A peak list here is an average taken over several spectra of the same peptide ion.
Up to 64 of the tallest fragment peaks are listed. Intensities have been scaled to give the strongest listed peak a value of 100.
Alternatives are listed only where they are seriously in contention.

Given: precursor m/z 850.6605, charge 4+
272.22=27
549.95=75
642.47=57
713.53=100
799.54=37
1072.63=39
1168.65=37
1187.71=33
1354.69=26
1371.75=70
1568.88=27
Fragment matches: y_2 +PR = 272.22, y_6 = 642.47, y_7 +A = 713.53, y_10 +DN[Deamidated]E = 1072.63, y_14 = 1568.88, b_7 = 799.54, y_11-H2O = 1168.65, y_12-H2O = 1354.69, b_10-H2O²⁺ = 549.95, a_11 = 1187.71
Peptide: FRPSSSHDTTVTTTNAGAPVWNDN[Deamidated]EALTVGPR (0.25); or FRPSSSHDTTVTTTN[Deamidated]AGAPVWNDNEALTVGPR (0.20); or FRPSSSHDTTVTTTNAGAPVWN[Deamidated]DNEALTVGPR (0.15)
The doubt is over which residue is modified.

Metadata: The origin of the sample is Zea mays. Fragmentation was carried out by HCD. Fragment tolerance: 0.5 m/z.